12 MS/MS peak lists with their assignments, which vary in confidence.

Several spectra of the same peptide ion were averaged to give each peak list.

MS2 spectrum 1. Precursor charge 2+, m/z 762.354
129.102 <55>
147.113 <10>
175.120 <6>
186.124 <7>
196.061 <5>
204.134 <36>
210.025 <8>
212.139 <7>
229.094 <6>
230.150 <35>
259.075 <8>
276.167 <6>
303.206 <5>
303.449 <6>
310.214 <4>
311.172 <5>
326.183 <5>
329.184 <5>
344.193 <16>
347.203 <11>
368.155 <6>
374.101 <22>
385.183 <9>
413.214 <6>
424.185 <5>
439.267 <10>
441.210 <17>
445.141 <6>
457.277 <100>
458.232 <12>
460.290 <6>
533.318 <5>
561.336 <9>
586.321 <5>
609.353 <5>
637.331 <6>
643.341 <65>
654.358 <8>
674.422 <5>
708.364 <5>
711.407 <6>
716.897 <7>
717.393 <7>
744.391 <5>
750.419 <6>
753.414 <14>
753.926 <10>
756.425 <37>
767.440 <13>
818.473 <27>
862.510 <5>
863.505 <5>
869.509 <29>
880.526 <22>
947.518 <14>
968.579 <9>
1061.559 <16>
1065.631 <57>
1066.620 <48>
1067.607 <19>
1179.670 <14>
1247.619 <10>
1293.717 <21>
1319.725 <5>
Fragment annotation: y1 (175.120); b2-H2O (259.075); y2 (276.167); y3 (347.203); b3-H2O (374.101); b4-H2O (445.141); y4 (460.290); y5 (561.336); y6 (674.422); y8 (818.473); y9 (947.518); y10 (1061.559); y12 (1247.619)
Best candidate: EM[+15.9949]DANEGSLTLATR
Probability correct: 99%
Modified residues: oxidation on M2
Chemical formula: C60H102N18O26S
Matched intensity: 15%

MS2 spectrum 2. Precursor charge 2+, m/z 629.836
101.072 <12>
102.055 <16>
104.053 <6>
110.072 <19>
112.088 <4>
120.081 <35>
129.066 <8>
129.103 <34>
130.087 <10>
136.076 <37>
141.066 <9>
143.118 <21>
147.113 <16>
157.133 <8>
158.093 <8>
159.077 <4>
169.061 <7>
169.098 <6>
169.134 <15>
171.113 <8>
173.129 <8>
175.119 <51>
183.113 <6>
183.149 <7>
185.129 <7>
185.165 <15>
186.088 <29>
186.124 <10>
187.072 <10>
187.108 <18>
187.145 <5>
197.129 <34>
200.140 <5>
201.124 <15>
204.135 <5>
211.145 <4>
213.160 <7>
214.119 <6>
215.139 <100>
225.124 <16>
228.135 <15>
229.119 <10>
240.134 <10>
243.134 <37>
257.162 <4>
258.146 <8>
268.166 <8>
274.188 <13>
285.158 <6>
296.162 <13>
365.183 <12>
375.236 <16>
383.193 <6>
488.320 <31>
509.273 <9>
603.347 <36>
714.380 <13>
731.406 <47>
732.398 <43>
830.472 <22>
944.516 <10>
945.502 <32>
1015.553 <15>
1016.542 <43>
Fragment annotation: imm. Q (101.072); a1 (102.055); imm. R-NH3 (112.088); internal-LA-CO (157.133); y1-NH3 (158.093); internal-AN[+0.9840]-CO (159.077); internal-TV-CO (173.129); y1 (175.119); internal-TV-H2O (183.113); internal-LA (185.129); internal-AN[+0.9840] (187.072); internal-VQ-CO (200.140); internal-TV (201.124); a2 (215.139); b2-H2O (225.124); internal-VQ (228.135); internal-DL (229.119); b2 (243.134); y2-NH3 (257.162); y2 (274.188); b3-H2O (296.162); y3 (375.236); y4 (488.320); y5 (603.347); y6-NH3 (714.380); y6 (731.406); y6 M+1 (732.398); y7 (830.472); y8 (945.502); y9 (1016.542)
Best candidate: ELAN[+0.9840]VQDLTVR
Probability correct: 99%
Modified residues: deamidation on N4
Chemical formula: C53H91N15O20
Matched intensity: 59%

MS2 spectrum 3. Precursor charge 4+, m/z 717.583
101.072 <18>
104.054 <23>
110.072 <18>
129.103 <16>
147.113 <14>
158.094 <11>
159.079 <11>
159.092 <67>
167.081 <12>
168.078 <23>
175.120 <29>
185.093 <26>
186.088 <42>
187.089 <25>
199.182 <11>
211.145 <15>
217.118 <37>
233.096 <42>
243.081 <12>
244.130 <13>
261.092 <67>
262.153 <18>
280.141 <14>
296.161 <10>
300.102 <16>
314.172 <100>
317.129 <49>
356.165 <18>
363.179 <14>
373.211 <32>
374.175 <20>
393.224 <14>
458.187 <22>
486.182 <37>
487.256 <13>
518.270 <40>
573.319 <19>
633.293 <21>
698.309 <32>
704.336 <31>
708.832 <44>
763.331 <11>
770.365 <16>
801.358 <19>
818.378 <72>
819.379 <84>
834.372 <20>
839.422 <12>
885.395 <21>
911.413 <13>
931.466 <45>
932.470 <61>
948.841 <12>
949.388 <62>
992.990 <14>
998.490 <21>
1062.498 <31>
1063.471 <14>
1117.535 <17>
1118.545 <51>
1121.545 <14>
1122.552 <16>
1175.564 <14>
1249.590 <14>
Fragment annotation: imm. Q (101.072); imm. M (104.054); imm. H (110.072); y1-H2O (129.103); y1 (147.113); y4++ (244.130); internal-EML-H2O (356.165); y3 (373.211); internal-EML (374.175); y4 (487.256); y6 (763.331); y7-CH4SO (770.365); b8-NH3 (801.358); b8 (818.378); y7 (834.372); y8-CH4SO (885.395); y8 (949.388); y9-CH4SO (998.490); y9 (1062.498); b20-H2O++ (1117.535); y10 (1175.564)
Best candidate: E[-18.0106]GGQHLN[+0.9840]VNVMNREMLLDAM[+15.9949]ENPEK
Probability correct: 55%
Next best: E[-18.0106]GGQHLNVNVMN[+0.9840]REMLLDAM[+15.9949]ENPEK (confidence 25%); E[-18.0106]GGQHLNVN[+0.9840]VMNREMLLDAM[+15.9949]ENPEK (confidence 10%)
The doubt is over which residue is modified.

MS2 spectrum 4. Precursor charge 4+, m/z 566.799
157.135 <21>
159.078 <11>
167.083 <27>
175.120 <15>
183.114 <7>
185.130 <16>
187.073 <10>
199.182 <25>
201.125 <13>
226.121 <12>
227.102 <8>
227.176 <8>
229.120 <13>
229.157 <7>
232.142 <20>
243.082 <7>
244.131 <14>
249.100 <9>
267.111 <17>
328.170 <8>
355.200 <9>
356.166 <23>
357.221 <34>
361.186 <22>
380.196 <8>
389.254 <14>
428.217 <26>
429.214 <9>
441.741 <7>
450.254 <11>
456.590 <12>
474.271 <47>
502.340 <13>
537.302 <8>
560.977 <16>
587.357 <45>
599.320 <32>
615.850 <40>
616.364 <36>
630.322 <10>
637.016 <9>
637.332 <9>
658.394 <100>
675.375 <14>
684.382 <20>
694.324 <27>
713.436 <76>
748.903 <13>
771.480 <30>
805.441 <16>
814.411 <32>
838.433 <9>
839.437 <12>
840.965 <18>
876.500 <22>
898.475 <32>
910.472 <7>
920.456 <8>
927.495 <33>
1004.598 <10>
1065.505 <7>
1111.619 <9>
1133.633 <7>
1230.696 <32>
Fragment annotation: internal-AI-CO (157.135); internal-DA-CO (159.078); y1 (175.120); internal-AI (185.130); internal-DA (187.073); internal-LL-CO (199.182); internal-LD-CO (201.125); internal-PE (227.102); internal-LL (227.176); internal-LD (229.120); b2 (243.082); internal-EH-H2O (249.100); internal-EH (267.111); a3 (328.170); internal-PEK (355.200); b3 (356.166); y6++ (357.221); internal-IEH (380.196); y3 (389.254); y11+++ (456.590); y4 (502.340); y13+++ (537.302); y14+++ (560.977); y15+++ (599.320); y10++ (615.850); y16+++ (637.016); y11-H2O++ (675.375); y11++ (684.382); y6 (713.436); y12++ (748.903); y13++ (805.441); y14++ (840.965); y7 (876.500); y15++ (898.475); y8 (1004.598); y9 (1133.633); y10 (1230.696)
Best candidate: E[-18.0106]MLLDAIEHPEKYPNLTIR
Probability correct: 99%
Modified residues: cyclisation to pyroglutamate on E1
Chemical formula: C102H162N26O30S
Matched intensity: 53%

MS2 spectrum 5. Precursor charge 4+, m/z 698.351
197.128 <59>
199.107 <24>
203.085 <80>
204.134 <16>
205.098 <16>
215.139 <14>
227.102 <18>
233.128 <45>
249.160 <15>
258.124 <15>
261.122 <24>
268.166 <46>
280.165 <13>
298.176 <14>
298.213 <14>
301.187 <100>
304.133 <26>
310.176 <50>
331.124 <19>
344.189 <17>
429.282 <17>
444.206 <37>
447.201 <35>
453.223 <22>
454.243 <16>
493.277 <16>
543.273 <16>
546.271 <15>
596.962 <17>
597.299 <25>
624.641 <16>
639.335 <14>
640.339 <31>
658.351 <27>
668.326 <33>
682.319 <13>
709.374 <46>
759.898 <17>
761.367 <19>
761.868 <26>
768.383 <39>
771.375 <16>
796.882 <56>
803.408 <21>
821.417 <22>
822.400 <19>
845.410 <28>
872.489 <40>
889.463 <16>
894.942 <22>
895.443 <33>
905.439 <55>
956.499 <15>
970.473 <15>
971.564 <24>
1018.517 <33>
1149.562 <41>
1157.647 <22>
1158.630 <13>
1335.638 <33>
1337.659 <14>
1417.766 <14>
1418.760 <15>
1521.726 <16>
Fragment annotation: y2 (204.134); y4++ (215.139); y3 (301.187); y4 (429.282); internal-PYW (447.201); b5-H2O (493.277); b9++ (543.273); internal-PYWV (546.271); b6-H2O (640.339); b6 (658.351); internal-PVFYYT (771.375); b7-H2O (803.408); b7 (821.417); y15-H2O++ (894.942); y15-NH3++ (895.443); y10 (1158.630); y12 (1418.760)
Best candidate: EGKPVFYYTWTPYWVSN[+0.9840]ELKPGK
Probability correct: 90%
Modified residues: deamidation on N17
Chemical formula: C136H188N28O36
Matched intensity: 25%

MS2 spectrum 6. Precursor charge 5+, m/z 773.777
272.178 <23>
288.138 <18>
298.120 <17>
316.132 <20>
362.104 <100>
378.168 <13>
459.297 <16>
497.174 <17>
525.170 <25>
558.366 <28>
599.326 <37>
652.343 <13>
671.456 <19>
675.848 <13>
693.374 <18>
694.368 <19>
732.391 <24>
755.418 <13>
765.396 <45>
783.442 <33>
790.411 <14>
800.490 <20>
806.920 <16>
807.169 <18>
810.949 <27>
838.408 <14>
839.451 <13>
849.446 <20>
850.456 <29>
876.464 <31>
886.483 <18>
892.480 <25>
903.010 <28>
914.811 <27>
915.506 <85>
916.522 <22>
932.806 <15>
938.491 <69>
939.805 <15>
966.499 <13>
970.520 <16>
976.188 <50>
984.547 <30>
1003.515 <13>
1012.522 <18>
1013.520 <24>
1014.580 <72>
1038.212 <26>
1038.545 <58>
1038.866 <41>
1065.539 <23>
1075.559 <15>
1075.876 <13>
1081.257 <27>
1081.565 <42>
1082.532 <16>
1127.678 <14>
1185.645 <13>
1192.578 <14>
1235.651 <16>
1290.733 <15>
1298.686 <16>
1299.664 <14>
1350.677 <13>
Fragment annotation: b3 (362.104); internal-DYV (378.168); a4 (497.174); b4 (525.170); y5 (652.343); y12++ (675.848); y13++ (732.391); y7 (838.408); y23+++ (876.464); y24+++ (914.811); y25+++ (938.491); y26+++ (976.188); y27+++ (1038.212); y27+++ M+1 (1038.545); y27+++ M+2 (1038.866); y9 (1065.539); b18++ (1082.532); b20-H2O++ (1192.578); y11 (1235.651); y12 (1350.677)
Best candidate: DMDYVEWLADTMIRVPVEHTLDAVNIADRYDAK
Probability correct: 90%
Modified residues: none
Chemical formula: C170H262N44O55S2
Matched intensity: 37%

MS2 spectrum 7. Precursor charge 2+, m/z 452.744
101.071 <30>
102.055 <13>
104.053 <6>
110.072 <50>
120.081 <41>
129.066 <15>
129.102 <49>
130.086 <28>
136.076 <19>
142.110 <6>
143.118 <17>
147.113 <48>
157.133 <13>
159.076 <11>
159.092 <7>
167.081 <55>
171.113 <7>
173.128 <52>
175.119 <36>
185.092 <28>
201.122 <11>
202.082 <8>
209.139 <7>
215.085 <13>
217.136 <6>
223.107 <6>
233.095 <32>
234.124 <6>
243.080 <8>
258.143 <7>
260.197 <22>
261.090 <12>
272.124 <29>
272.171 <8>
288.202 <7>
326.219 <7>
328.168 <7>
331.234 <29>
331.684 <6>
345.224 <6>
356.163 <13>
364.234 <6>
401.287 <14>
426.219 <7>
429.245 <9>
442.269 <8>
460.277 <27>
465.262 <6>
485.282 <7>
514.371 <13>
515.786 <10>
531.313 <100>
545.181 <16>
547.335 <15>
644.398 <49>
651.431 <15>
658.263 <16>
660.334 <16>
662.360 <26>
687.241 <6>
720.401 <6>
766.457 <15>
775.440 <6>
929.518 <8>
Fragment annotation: a1 (102.055); imm. M (104.053); y1-H2O (129.102); y1-NH3 (130.086); y1 (147.113); a2 (233.095); b2-H2O (243.080); y2 (260.197); b2 (261.090); internal-AEA (272.124); y3 (331.234); b3-H2O (356.163); y4-H2O (442.269); y4 (460.277); y5 (531.313); y6 (644.398); y7 (775.440)
Best candidate: EMIAEALK
Probability correct: 99%
Modified residues: none
Chemical formula: C39H69N9O13S
Matched intensity: 40%

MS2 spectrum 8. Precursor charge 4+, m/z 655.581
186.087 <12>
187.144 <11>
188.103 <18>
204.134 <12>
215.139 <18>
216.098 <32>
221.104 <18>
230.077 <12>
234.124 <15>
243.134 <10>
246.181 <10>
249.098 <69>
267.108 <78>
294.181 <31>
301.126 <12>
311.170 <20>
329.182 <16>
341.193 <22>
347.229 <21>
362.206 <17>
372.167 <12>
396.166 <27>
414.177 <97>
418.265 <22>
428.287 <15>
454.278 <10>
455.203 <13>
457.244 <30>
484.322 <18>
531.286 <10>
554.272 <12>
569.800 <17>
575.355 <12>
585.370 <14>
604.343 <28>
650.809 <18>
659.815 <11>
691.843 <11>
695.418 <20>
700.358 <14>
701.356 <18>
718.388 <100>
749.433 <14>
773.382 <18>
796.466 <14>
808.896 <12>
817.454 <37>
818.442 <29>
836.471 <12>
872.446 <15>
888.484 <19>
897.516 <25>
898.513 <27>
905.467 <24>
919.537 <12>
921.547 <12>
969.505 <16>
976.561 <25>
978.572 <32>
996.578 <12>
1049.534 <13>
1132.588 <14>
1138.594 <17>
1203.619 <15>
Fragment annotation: y2 (246.181); b2-H2O (249.098); b2 (267.108); internal-NW (301.126); y3 (347.229); internal-NWA (372.167); b3-H2O (396.166); b3 (414.177); y4 (418.265); y5 (604.343); b11-H2O++ (650.809); b11++ (659.815); y6-NH3 (701.356); y6 (718.388); b13++ (773.382); b14++ (808.896); y7 (817.454); y8 (888.484)
Best candidate: EHFPEMPIHLSVQAN[+0.9840]AVNWATVK
Probability correct: 99%
Modified residues: deamidation on N15
Chemical formula: C119H179N31O34S
Matched intensity: 44%

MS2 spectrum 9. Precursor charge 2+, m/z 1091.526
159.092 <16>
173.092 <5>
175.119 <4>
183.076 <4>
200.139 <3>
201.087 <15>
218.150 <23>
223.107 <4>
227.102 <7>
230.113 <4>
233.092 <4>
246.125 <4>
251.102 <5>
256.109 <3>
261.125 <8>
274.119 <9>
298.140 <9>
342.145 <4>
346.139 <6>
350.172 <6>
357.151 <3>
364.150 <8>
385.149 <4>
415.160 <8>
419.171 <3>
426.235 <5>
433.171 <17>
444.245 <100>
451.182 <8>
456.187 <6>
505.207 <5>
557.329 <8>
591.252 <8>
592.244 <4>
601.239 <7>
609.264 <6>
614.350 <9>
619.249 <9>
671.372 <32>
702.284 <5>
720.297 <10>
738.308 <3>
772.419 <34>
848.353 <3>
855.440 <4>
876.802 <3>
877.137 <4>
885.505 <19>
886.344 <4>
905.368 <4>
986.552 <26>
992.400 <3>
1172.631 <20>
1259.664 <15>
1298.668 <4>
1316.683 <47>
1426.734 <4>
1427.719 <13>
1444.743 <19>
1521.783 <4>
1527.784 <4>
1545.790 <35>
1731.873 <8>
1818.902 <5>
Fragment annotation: imm. W (159.092); a2 (173.092); b2-H2O (183.076); y2-H2O (200.139); b2 (201.087); y2 (218.150); internal-YS-CO (223.107); internal-PE (227.102); internal-TQ (230.113); internal-YS-H2O (233.092); internal-SW-CO (246.125); internal-YS (251.102); internal-SW-H2O (256.109); internal-SW (274.119); internal-PEA (298.140); b3-H2O (346.139); b3 (364.150); y4-H2O (426.235); b4-H2O (433.171); y4 (444.245); b4 (451.182); y5 (557.329); y6 (614.350); b5-H2O (619.249); y7 (671.372); b6-H2O (720.297); b6 (738.308); y8 (772.419); b7-H2O (848.353); y9 (885.505); y10 (986.552); y11 (1172.631); y12 (1259.664); y13-H2O (1298.668); y13 (1316.683); y14-H2O (1426.734); y14-NH3 (1427.719); y14 (1444.743); y15-H2O (1527.784); y15 (1545.790); y16 (1731.873); y17 (1818.902)
Best candidate: EAYSWTQGSWTLTGGLPEAK
Probability correct: 99%
Modified residues: none
Chemical formula: C99H144N24O32
Matched intensity: 85%

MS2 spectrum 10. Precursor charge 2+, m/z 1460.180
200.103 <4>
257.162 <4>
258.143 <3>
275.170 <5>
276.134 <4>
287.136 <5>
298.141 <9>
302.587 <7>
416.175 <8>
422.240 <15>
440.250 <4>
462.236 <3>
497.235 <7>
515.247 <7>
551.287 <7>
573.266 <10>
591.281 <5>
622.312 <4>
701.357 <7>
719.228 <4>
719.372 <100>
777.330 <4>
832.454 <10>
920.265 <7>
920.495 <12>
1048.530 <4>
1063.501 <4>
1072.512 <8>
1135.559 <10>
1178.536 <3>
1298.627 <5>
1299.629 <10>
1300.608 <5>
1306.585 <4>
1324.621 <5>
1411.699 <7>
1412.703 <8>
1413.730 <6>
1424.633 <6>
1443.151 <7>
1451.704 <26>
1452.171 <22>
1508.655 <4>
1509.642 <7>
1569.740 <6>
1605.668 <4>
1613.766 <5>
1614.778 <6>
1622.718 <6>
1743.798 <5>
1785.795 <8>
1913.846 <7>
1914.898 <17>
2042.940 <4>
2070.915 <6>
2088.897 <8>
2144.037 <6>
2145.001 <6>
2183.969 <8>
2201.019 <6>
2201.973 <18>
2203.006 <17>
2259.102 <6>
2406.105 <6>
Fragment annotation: internal-AQ (200.103); y2-H2O (257.162); y2-NH3 (258.143); y2 (275.170); internal-FQ (276.134); internal-SAQ (287.136); internal-PAE (298.141); b4 (416.175); y3 (422.240); b5-H2O (497.235); b5 (515.247); y4 (551.287); internal-PAEFQ (573.266); y5 (622.312); y6-H2O (701.357); y6 (719.372); b7 (777.330); y7 (832.454); y9 (1048.530); b10 (1063.501); y10 (1135.559); y11 (1298.627); b12 (1306.585); y12 (1411.699); y12 M+1 (1412.703); b14 (1508.655); b14 M+1 (1509.642); y14 (1613.766); y14 M+1 (1614.778); y17 (1913.846); b19-NH3 (2070.915); b20-NH3 (2183.969); b20 (2201.019)
Best candidate: ESAQVFDTKGNESDIYSSEIPAEFQK
Probability correct: 99%
Modified residues: none
Chemical formula: C127H191N31O48
Matched intensity: 54%

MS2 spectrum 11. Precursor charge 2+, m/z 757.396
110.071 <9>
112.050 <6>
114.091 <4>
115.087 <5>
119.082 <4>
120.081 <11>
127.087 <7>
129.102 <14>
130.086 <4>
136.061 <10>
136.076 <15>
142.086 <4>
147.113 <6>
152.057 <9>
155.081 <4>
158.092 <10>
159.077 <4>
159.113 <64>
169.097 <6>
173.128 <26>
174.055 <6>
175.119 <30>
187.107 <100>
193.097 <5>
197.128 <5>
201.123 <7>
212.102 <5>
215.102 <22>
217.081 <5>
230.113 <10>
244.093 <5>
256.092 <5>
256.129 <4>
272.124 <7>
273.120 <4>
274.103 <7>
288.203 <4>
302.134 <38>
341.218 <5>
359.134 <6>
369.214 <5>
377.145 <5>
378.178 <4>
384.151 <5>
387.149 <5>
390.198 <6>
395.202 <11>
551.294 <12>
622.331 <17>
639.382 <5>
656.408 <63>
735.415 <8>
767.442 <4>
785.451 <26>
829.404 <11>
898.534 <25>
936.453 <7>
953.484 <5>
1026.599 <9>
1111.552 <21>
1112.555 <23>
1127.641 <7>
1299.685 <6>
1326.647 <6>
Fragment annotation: y1-NH3 (158.092); internal-TG (159.077); y1 (175.119); a2 (187.107); internal-TQ-H2O (212.102); b2 (215.102); internal-DT (217.081); internal-TQ (230.113); internal-GDT-H2O (256.092); internal-PTG (256.129); b3 (272.124); internal-GDT (274.103); y2 (288.203); internal-PTGL (369.214); b4 (387.149); y6-NH3 (639.382); y6 (656.408); y7-H2O (767.442); y7 (785.451); y8 (898.534); y9 (1026.599); y10 (1127.641); y12 (1299.685)
Best candidate: DVGDTQLEPTGLLR
Probability correct: 99%
Modified residues: none
Chemical formula: C64H108N18O24
Matched intensity: 46%

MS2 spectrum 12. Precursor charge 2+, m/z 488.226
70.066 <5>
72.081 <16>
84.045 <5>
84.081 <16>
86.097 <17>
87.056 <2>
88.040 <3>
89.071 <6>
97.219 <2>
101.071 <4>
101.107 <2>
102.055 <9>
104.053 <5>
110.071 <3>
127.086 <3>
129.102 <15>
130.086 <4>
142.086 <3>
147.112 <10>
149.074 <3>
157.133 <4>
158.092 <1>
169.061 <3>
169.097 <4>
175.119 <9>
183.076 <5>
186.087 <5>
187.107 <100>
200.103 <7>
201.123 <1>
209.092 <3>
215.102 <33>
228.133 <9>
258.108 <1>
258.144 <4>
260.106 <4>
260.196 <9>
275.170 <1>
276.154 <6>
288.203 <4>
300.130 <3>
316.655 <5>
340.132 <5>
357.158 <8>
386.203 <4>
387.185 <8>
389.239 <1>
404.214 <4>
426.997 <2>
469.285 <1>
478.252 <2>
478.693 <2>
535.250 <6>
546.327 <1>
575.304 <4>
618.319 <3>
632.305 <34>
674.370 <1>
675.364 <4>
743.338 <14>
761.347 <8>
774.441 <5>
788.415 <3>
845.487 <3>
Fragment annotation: imm. P (70.066); imm. V (72.081); imm. E-H2O (84.045); imm. K-NH3 (84.081); a1 (88.040); imm. Q (101.071); imm. K (101.107); imm. E (102.055); imm. M (104.053); y1-H2O (129.102); y1-NH3 (130.086); y1 (147.112); a2 (187.107); b2 (215.102); internal-QE (258.108); y2-H2O (258.144); internal-MQ (260.106); y2 (276.154); y5++ (316.655); internal-PMQ (357.158); y3-H2O (386.203); y3-NH3 (387.185); y3 (404.214); y4 (535.250); y5 (632.305); y6-H2O (743.338); y6 (761.347)
Best candidate: DVEPMQEK
Probability correct: 99%
Modified residues: none
Chemical formula: C40H66N10O16S
Matched intensity: 70%

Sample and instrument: The origin of the sample is Escherichia coli. Fragmentation | HCD.